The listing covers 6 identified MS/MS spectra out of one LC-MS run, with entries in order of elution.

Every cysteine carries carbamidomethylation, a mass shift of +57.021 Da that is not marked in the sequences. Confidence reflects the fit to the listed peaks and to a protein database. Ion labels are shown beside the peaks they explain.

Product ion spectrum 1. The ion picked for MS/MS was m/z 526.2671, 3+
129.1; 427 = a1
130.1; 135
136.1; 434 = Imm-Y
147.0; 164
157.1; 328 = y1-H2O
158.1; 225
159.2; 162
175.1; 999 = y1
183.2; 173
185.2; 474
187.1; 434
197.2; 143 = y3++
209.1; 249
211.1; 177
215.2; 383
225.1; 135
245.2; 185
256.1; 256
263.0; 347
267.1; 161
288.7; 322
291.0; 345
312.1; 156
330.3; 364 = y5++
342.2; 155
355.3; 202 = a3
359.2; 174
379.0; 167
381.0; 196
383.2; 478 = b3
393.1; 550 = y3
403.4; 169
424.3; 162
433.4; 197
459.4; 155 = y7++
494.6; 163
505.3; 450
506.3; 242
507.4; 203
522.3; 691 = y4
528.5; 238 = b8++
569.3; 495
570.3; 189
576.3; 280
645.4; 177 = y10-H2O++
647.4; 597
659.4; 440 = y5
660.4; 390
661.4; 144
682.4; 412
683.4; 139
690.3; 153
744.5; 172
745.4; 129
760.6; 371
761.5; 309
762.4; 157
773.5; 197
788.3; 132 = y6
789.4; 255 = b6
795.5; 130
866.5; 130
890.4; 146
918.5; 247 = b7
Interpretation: RLIYNEEHEAFR
How sure: very strong
Other possibilities: none
Share of listed intensity explained: 36%
Protein: Acyl-[acyl-carrier-protein] dehydrogenase MbtN (MSMEI_5062, I7GDP0)

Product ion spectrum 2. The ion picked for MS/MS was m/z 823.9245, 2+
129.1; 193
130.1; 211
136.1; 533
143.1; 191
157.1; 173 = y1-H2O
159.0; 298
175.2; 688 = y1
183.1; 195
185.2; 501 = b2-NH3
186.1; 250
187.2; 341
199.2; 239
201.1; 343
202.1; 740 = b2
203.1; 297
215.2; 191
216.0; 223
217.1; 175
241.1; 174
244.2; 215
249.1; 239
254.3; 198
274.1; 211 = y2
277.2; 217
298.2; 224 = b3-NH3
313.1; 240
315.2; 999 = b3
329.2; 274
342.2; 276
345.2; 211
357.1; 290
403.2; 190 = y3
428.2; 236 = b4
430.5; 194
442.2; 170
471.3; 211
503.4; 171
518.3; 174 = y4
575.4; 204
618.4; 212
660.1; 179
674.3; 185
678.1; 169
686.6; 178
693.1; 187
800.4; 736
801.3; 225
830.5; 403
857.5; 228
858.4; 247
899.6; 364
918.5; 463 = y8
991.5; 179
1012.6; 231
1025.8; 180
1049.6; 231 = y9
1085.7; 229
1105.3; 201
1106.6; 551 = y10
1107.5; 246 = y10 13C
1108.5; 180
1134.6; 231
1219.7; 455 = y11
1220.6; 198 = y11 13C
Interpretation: SNLILGMGETIDEVR
How sure: very strong
Other possibilities: none
Share of listed intensity explained: 35%
Protein: Lipoyl synthase (lipA, A0R075)

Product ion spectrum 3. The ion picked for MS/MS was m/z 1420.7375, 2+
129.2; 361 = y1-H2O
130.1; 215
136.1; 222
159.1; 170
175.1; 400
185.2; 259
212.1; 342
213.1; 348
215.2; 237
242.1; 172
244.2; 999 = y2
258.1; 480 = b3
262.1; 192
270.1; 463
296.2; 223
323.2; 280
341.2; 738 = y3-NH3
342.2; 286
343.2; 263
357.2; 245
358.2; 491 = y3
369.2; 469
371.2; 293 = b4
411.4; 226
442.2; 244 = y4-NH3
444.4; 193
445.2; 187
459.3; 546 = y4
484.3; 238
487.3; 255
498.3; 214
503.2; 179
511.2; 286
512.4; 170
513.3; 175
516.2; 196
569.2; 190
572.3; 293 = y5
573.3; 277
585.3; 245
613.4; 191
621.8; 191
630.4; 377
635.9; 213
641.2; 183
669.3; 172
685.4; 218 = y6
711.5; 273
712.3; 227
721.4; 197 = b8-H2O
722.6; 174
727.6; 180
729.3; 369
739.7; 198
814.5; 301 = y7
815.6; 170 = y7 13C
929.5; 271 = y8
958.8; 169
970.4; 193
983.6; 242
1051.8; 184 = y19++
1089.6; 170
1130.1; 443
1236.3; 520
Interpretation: EAGLPDGVFNVLQGDKTAVDELLTNPK
How sure: strong
Other possibilities: none
Share of listed intensity explained: 32%
Protein: methylmalonate-semialdehyde dehydrogenase (CoA acylating) (MSMEI_2387, I7FBH2)

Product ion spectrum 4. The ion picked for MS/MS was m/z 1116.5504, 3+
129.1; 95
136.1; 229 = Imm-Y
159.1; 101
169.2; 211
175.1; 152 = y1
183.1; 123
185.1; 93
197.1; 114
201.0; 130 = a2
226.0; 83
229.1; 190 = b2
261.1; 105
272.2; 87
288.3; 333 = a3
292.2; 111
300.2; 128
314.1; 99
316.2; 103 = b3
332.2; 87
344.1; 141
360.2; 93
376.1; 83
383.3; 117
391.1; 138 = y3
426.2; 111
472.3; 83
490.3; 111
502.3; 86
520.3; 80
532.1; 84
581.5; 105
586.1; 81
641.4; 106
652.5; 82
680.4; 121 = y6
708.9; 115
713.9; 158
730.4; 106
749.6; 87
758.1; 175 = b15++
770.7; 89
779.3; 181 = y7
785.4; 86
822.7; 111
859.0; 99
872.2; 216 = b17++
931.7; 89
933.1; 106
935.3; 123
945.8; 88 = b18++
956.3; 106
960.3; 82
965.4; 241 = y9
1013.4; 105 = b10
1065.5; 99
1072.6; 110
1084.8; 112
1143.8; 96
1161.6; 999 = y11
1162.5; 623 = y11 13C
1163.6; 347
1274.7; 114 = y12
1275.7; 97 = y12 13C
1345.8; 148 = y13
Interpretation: VESNGNFHGAPIGYALDFLAIPVADVASMSER
How sure: strong
Other possibilities: none
Share of listed intensity explained: 47%
Protein: Histidine ammonia-lyase (hutH, A0QRN7)

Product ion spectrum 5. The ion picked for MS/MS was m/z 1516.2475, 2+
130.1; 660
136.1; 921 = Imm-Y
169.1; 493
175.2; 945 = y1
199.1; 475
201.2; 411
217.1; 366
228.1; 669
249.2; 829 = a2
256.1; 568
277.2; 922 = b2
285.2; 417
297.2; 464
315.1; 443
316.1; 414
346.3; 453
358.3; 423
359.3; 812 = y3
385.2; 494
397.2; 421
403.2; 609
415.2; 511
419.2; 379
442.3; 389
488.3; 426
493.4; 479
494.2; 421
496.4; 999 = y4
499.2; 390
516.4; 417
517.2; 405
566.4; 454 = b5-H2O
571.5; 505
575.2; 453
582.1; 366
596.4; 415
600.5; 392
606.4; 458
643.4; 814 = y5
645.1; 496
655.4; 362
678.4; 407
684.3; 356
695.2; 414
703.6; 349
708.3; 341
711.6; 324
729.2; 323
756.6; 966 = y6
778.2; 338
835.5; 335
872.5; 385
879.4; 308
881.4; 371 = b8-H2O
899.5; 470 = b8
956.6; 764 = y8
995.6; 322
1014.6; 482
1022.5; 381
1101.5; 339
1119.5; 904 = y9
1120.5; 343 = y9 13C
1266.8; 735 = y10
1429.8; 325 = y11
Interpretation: IYYGSEEGIDFTNIYFYTVLFHALR
How sure: very strong
Other possibilities: none
Share of listed intensity explained: 36%
Protein: Ribonucleoside-diphosphate reductase subunit alpha 1 (nrdE1, P0CG99)

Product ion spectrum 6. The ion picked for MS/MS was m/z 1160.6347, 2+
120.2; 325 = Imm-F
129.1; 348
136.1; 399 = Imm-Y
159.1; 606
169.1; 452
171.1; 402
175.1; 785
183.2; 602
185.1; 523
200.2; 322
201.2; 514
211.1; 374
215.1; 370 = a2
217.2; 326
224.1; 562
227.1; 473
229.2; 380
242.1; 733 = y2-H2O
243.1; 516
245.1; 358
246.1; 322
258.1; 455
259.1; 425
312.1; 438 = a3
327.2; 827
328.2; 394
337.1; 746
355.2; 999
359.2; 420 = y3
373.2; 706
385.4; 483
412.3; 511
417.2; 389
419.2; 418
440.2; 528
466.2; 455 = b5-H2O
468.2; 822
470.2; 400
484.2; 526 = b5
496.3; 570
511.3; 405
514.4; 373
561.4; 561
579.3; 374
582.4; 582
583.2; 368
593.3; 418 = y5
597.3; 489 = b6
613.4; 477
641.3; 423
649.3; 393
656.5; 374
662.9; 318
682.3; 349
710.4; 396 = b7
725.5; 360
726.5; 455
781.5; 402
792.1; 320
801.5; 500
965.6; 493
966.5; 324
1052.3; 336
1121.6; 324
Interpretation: ELPGSIIIAGAGAIGMEFAYVLK
How sure: strong
Other possibilities: none
Share of listed intensity explained: 17%
Protein: Dihydrolipoyl dehydrogenase (lpd, I7FX95)

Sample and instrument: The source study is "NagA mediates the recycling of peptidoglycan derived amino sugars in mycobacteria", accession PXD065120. Sampled organism(s): Mycolicibacterium smegmatis. Sample conditions: material: whole cells; medium: Middlebrook 7H9; time: mid-exponential phase (OD600 0.8); genotype: wild type. The enzyme used for digestion was trypsin. MS used: Orbitrap Fusion. Fragment masses are of low resolution, good to about 0.5 m/z.